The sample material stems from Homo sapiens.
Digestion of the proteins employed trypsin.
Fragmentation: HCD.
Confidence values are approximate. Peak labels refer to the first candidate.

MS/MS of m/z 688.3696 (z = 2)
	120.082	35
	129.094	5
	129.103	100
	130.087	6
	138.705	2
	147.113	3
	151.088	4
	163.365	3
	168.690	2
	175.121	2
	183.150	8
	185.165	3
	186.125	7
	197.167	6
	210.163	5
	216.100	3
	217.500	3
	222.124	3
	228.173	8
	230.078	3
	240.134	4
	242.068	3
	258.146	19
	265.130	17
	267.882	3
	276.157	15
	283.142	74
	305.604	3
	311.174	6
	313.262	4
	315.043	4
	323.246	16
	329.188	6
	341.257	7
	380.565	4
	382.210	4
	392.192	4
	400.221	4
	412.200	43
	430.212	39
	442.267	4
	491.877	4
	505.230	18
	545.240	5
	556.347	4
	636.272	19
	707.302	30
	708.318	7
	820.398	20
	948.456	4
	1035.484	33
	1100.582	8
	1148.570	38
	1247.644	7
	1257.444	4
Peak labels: 147.113 (y1), 276.157 (y2), 505.230 (y4), 636.272 (y5), 707.302 (y6), 820.398 (y7), 948.456 (y8), 1035.484 (y9), 1148.570 (y10), 1247.644 (y11), 228.173 (b2), 341.257 (b3), 556.347 (b5), 1100.582 (b10), 129.103 (y1-H2O), 130.087 (y1-NH3), 258.146 (y2-H2O), 210.163 (b2-H2O), 323.246 (b3-H2O), 313.262 (a3), 400.221 (internal SQIA), 430.212 (internal IAMN), 442.267 (internal ISQI)
Best match: KVISQIAMNDEK
Conf.: confident, 99%
Chemical formula: C58H102N16O20S
Calculated mass: 1374.7177 Da
Species: Homo sapiens
Precursor neutral mass: 1374.725 Da